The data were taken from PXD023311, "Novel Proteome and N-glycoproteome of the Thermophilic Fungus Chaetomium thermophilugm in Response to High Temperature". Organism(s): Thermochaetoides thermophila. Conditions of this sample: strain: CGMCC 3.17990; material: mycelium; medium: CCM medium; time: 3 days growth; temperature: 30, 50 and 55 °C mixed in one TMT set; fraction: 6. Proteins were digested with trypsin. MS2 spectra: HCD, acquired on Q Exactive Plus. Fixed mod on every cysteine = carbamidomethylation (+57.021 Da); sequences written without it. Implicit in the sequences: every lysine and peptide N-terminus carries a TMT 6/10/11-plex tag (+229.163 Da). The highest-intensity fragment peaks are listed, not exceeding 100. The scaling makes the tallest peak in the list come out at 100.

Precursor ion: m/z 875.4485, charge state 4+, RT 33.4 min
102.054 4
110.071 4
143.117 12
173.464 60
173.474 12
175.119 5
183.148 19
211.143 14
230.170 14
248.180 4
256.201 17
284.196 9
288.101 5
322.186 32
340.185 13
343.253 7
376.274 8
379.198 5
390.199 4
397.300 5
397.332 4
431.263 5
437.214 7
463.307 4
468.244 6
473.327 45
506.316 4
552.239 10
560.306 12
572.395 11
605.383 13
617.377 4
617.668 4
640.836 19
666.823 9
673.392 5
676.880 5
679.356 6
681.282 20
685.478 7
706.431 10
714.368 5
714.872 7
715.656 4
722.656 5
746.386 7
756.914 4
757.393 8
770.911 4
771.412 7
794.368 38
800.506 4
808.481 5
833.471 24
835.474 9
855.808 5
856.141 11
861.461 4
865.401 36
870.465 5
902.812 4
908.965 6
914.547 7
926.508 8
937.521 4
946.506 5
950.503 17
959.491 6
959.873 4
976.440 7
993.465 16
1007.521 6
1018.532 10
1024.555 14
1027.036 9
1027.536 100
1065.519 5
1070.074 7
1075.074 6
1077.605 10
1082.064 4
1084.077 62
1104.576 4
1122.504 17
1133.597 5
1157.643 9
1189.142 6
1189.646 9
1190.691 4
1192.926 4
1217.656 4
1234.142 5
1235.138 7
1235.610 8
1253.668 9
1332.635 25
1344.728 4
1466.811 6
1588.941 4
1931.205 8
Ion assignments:
mz,ion
175.119,y1 +R
322.186,y2 +F
437.214,y3 +D
552.239,y4 +D
681.282,y5 +E
794.368,y6 +L
865.401,y7 +A
993.465,y8 +Q
1122.504,y9 +E
1332.635,y11 +PL
666.823,y11^2
343.253,b1 +I
506.316,b2 +Y
605.383,b3 +V
706.431,b4 +T
835.474,b5 +E
950.503,b6 +N(deam)
1007.521,b7 +G
833.471,b11^2
926.508,b13^2 +GE
1027.536,b15^2 +SD
1084.077,b16^2 +L
1189.142,b18^2 +PL
1253.668,b19^2 +E
976.440,y8-17
1018.532,b15-18^2
1075.074,b16-18^2
183.148,internal LP-28
211.143,internal LP
340.185,internal PLE
468.244,internal PLEQ
102.054,immonium E
230.170,whole tag
1189.646,b18^2 13C
Rank 1: IYVTEN(deam)GTSLKGESDLPLEQALEDDFR (0.99)
Modified residues: deamidation on N6 | Calculated mass: 3497.7819 Da | Share of listed intensity explained: 53% | Bond coverage: 20 of 26 | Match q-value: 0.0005 | From protein: beta-glucosidase (CTHT_0070390, G0SHK8) | Order not shown by the fragments: T8-K11, G12-E13, S14-D15, P17-L18